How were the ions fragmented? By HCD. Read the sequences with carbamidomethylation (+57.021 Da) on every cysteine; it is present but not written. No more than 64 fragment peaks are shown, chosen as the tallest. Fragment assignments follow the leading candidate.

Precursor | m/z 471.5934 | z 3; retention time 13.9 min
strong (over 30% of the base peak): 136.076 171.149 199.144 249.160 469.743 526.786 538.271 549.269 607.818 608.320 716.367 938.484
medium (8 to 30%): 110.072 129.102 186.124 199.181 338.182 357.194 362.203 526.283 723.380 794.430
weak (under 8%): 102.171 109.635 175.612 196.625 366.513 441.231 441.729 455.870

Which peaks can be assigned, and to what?
110.072 = immonium H; 136.076 = immonium Y; 171.149 = a2; 186.124 = internal GK; 199.144 = b2; 362.203 = b3; 441.231 = y8^2; 441.729 = y8^2 isotope; 469.743 = y9^2; 526.283 = y10^2; 526.786 = y10^2 isotope; 538.271 = y4; 607.818 = y11^2; 608.320 = y11^2 isotope; 723.380 = y6; 794.430 = y7; 938.484 = y9

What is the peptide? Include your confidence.
VVYIGSAGKPHER - 99%